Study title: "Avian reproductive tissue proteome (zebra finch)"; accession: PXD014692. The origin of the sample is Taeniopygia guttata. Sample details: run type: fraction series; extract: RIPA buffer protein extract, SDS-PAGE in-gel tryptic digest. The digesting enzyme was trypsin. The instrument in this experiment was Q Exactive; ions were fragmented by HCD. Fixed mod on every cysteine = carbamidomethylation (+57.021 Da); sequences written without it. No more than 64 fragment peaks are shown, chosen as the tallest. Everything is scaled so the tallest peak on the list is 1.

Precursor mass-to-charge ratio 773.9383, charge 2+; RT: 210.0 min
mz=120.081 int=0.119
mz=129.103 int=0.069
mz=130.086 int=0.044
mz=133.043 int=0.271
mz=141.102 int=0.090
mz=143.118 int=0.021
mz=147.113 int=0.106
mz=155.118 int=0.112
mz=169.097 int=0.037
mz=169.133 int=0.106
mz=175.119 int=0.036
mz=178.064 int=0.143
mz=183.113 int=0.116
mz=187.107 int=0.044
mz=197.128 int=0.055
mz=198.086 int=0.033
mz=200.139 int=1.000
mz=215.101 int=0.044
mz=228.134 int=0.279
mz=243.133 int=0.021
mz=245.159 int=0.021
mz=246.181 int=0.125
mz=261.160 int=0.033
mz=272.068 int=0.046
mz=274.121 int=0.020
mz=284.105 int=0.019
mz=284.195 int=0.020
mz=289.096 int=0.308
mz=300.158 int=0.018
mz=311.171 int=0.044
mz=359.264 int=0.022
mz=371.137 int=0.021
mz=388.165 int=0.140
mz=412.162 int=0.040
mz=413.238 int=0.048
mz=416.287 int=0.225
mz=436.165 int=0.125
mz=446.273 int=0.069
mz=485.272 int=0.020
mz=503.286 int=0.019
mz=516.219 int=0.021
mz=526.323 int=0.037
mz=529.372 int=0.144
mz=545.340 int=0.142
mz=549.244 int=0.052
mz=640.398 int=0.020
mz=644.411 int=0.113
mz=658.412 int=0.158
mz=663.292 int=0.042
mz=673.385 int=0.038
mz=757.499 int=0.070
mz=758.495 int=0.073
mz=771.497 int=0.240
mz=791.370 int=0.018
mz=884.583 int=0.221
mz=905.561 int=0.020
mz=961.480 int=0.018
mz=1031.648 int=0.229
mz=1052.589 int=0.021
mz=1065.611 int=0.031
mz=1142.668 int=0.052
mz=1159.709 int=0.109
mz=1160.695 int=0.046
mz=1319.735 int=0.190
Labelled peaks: y1 +K at 147.113, y2 +V at 246.181, y3 +I at 359.264, y4 +G at 416.287, y5 +I at 529.372, y6 +E at 658.412, y7 +L at 771.497, y8 +L at 884.583, y9 +F at 1031.648, y10 +Q at 1159.709, y11 +C at 1319.735, b2 +NI at 228.134, b3 +C at 388.165, b4 +Q at 516.219, b5 +F at 663.292, y1-H2O at 129.103, y1-NH3 at 130.086, y6-H2O at 640.398, b3-NH3 at 371.137, a2 at 200.139, internal LE at 243.133, internal FL at 261.160, internal IC at 274.121, internal IGI at 284.195, internal CQ at 289.096, internal LEIG at 413.238, internal CQF at 436.165, internal FLLE at 503.286, imm F at 120.081, imm C(cam) at 133.043
Plausible peptides:
  NICQFLLEIGIVK	0.99
Formula: C71H119N17O19S | Explained intensity: 70% | Cleavages seen: 11 of 12 | Source protein: Eukaryotic translation initiation factor 1B (EIF1B, A0A674HG50) | Protein positions: 92-104 | Organism: Taeniopygia guttata | Residues the ladder does not order: N1-I2